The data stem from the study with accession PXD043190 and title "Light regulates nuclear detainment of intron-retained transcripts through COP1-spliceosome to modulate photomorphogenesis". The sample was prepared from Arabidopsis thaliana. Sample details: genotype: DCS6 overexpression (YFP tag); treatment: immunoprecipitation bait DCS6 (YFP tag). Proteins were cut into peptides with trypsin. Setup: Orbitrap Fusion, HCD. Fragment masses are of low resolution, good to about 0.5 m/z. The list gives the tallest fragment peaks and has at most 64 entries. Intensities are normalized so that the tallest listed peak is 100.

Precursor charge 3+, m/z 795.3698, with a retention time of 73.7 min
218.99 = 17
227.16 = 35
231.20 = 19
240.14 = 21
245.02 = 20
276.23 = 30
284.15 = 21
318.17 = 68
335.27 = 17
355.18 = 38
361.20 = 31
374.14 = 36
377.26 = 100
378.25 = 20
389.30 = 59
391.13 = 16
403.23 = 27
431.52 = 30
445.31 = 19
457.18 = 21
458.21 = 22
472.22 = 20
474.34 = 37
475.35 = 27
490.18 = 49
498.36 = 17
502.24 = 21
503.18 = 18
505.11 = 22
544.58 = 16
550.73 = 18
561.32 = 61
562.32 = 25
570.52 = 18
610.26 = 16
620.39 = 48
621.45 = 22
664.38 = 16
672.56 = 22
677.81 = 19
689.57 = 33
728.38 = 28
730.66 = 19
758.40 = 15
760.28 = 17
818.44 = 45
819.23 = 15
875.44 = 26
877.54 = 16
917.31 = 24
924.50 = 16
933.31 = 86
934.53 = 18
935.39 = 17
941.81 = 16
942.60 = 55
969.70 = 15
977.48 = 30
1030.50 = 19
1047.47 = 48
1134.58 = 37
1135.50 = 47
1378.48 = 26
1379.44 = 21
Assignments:
mz,ion
276.23,y2+ +EK
377.26,y3+ +T
490.18,y4+ +L
561.32,y5+ +A
689.57,y6+ +Q
818.44,y7+ +E
933.31,y8+ +D
1047.47,y9+ +N
1134.58,y10+ +S
1378.48,y12+ +DE
941.81,y16++
977.48,y17++ +A
318.17,b3+ +FGL
502.24,b5+ +LA
728.38,b7+ +PE
875.44,b8+ +F
472.22,y4-H2O+
1030.50,y9-NH3+
403.23,a4+
378.25,y3+ isotope
562.32,y5+ isotope
1379.44,y12+ isotope
Leading candidate: FGLLAPEFMDESNDEQALTEK (0.99)
Mods: none
Chemical formula: C104H158N24O38S
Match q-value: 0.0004
Measured neutral mass: 2383.088 Da